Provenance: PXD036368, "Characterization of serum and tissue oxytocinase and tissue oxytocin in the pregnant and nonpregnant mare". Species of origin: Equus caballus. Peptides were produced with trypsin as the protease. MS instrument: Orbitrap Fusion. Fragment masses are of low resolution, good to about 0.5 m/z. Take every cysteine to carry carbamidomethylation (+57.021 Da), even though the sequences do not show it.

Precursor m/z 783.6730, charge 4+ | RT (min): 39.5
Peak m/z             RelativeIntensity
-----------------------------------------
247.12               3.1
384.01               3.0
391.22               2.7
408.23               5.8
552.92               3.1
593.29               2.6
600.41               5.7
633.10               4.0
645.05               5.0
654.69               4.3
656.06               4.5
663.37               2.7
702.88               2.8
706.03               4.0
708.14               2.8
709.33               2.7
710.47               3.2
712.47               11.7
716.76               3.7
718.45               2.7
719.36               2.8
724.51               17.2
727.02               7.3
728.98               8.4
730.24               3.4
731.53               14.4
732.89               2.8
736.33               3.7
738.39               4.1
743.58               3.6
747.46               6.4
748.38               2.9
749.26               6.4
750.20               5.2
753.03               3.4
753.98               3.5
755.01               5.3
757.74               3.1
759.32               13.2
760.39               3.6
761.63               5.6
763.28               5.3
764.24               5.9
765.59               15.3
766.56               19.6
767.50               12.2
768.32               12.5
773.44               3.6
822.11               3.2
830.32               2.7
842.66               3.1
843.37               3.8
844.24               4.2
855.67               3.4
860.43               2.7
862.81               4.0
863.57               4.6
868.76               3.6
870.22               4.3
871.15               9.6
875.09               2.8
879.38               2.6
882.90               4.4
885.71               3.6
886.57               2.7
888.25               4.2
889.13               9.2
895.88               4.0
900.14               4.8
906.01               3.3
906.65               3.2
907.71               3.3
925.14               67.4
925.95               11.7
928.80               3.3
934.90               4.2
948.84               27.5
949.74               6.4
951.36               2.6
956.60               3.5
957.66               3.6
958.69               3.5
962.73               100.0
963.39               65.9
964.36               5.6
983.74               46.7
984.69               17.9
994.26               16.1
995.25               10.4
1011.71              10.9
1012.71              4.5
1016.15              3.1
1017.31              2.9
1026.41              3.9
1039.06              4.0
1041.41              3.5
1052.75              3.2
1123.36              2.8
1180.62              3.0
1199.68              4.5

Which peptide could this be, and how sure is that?
VM(+15.99)IGENIDEKPLPTLEHPIIPADYVAIK
Confidence: very high, 99%
Also possible: none close

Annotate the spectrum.
b2 247.12 | b14-H2O(2+) 768.32 | b7 773.44 | y16(2+) 889.13 | y25(3+) 925.14 | y26(3+) 962.73 | y18(2+) 994.26 | y27(3+) 1011.71 | y11 1199.68

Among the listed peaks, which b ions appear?
b2 and b7.

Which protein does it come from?
Carbamoyl-phosphate synthase [ammonia], mitochondrial (CPS1, A0A5F5PLR6), residues 1298 to 1325.